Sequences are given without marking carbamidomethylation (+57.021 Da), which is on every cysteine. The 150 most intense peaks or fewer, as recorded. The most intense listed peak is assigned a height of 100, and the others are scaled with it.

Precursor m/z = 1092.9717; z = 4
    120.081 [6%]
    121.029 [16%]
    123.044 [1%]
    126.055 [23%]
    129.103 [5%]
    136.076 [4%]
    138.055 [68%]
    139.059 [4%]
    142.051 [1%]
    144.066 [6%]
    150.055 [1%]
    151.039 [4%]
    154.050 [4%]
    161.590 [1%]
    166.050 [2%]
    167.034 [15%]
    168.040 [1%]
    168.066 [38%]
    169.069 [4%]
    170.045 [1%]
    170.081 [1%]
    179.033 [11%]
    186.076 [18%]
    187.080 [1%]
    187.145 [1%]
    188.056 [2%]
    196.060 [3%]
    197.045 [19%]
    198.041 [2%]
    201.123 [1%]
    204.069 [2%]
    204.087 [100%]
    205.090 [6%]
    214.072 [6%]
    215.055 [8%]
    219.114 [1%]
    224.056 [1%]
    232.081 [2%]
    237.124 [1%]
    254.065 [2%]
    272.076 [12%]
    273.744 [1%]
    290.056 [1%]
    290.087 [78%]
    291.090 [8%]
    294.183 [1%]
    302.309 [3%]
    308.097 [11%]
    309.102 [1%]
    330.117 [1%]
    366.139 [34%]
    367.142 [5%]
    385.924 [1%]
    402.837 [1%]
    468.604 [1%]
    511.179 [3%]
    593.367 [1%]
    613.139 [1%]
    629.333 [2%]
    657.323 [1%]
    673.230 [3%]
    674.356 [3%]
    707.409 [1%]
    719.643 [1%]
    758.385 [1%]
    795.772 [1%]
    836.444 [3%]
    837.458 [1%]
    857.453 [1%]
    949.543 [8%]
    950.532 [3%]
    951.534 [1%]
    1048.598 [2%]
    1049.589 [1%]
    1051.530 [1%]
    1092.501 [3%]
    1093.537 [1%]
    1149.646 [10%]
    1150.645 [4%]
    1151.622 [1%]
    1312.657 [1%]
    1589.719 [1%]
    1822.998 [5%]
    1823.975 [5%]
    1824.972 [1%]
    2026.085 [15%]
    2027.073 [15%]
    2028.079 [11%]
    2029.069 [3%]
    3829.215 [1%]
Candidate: AFVEN[Glycan:HexNAc4Hex5NeuGc3]ITVLENSLVFK via the M+2 peak
Posterior probability: 0.90
Alternative assignments: none
Modified residues: an N-glycan of composition HexNAc4Hex5NeuGc3 on N5
Molecular formula: C180H288N26O97
Theoretical neutral mass: 4365.8403 Da
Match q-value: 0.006
Measured neutral mass: 4367.858 Da (M+2 peak)
Peak identities: 204.087: oxonium HexNAc; 290.087: oxonium NeuGc-H2O; 138.055: oxonium HexNAc fragment; 168.066: oxonium HexNAc-2H2O; 366.139: oxonium HexHexNAc; 186.076: oxonium HexNAc-H2O; 2027.073: Y1 iso1; 2026.085: Y1; 308.097: oxonium NeuGc; 2028.079: Y1 iso2; 1149.646: y10; 949.543: y8; 291.090: oxonium NeuGc-H2O iso1; 205.090: oxonium HexNAc iso1; 120.081: Imm-F; 144.066: oxonium HexNAc fragment; 367.142: oxonium HexHexNAc iso1; 1822.998: Y0; 129.103: y1-H2O; 1150.645: y10 iso1; 139.059: oxonium HexNAc fragment iso1; 169.069: oxonium HexNAc-2H2O iso1; 674.356: b6; 836.444: y7; 2029.069: Y1 iso3; 1048.598: y9; 707.409: y6; 857.453: b8-NH3; 187.080: oxonium HexNAc-H2O iso1; 309.102: oxonium NeuGc iso1; 219.114: b2; 201.123: int TV

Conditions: The sample material stems from Mus musculus. Experimental condition: material: urine; treatment: untreated (before hormone pellet); time: 0 weeks. The digesting enzyme was trypsin. Run on Q Exactive, fragmented with HCD.